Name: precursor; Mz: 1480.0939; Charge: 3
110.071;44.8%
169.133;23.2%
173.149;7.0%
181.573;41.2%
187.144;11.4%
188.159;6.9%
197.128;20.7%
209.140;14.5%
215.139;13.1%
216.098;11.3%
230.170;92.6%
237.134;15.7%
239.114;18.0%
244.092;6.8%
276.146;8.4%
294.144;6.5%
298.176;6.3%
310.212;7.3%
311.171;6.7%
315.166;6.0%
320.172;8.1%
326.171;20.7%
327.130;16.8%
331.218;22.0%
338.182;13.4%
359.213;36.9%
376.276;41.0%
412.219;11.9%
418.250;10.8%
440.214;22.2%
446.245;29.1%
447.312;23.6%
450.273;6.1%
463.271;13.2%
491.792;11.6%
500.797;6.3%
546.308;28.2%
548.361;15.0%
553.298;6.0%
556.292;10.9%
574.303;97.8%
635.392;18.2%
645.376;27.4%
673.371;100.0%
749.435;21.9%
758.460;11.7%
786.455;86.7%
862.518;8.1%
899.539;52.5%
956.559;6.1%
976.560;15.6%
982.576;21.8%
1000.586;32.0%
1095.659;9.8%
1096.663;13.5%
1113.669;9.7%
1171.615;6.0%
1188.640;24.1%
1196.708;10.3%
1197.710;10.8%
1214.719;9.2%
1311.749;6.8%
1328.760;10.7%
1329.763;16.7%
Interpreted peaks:
y(1) +K(tmt) 376.276
y(2) +A 447.312
y(3) +T 548.361
y(4) +S 635.392
y(5) +N 749.435
y(6) +I 862.518
y(7) +N 976.560
y(9) +PD 1188.640
b(1) +(tmt)-E 359.213
b(2) +S 446.245
b(3) +Q 574.303
b(4) +V 673.371
b(5) +L 786.455
b(6) +L 899.539
b(7) +T 1000.586
b(8) +L 1113.669
b(9) +T 1214.719
b(10) +N 1328.760
y(9)-NH3 1171.615
b(3)-H2O 556.292
b(7)-H2O 982.576
b(8)-H2O 1095.659
b(9)-H2O 1196.708
a(1) 331.218
a(2) 418.250
a(4) 645.376
a(5) 758.460
internal-PV-CO 169.133
internal-LT-CO 187.144
internal-PV 197.128
internal-HV-CO 209.140
internal-LT 215.139
internal-SQ 216.098
internal-HV 237.134
internal-TH 239.114
internal-EN 244.092
internal-NPV 311.171
internal-SQV 315.166
internal-THV-H2O 320.172
internal-PVE 326.171
internal-PDN 327.130
internal-THV 338.182
internal-TNPV 412.219
internal-NPVE 440.214
internal-PVENL 553.298
imm(H) 110.071
whole tag 230.170
b(9)-H2O 13C 1197.710
b(10) 13C 1329.763
Candidate peptides:
1) (tmt)-ESQVLLTLTNPVENLTHVTLLEC(cam)DEGDPDNINSTAK(tmt) (prob. 99%)
Chemical formula: C184[13C]8H315N47[15N]2O68S | Monoisotopic mass: 4437.2627 Da | Source protein: Dynactin subunit 4 (Dctn4, Q8CBY8) | Organism: Mus musculus | Residues the ladder does not order: P11-D27, P28-D29

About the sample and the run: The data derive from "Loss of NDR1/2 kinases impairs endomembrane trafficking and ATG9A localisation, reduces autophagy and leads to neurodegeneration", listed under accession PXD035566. Taxon: Mus musculus. Sample details: strain: C57BL/6J background; material: hippocampus; time: postnatal day 20; extract: total proteome (phospho-enrichment flow-through), high-pH reversed-phase fraction; tmt mix: 5 control and 5 Ndr1/2 double knockout hippocampi; fraction: high-pH fraction 4. Cleaved with trypsin. Spectra from Orbitrap Eclipse, fragmentation method HCD.